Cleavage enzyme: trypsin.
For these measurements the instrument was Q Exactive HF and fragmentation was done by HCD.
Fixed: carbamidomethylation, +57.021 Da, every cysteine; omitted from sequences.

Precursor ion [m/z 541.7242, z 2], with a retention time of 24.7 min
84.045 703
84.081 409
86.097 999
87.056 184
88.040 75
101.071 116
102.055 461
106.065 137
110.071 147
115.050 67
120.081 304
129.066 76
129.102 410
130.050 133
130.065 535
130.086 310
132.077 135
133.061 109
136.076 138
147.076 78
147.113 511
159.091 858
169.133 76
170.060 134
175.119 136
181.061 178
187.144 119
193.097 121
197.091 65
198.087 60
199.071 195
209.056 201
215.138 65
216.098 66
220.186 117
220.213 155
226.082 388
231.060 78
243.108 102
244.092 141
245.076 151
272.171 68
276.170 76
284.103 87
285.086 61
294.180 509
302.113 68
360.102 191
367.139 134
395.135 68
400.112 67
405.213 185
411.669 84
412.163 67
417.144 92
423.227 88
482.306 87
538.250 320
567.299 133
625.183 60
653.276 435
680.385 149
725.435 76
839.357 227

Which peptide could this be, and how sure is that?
{"ENWDDEFK": "99%"}

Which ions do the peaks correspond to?
- immonium E-H2O, 84.045
- immonium K-NH3, 84.081
- immonium N, 87.056
- immonium D, 88.040
- a1, 102.055
- immonium F, 120.081
- y1-H2O, 129.102
- y1-NH3, 130.086
- y1, 147.113
- immonium W, 159.091
- a2, 216.098
- b2-H2O, 226.082
- b2, 244.092
- y2-H2O, 276.170
- y2, 294.180
- int. DDE, 360.102
- y3-H2O, 405.213
- y6-NH3++, 411.669
- b3-H2O, 412.163
- y3, 423.227
- y4, 538.250
- y5, 653.276
- y6, 839.357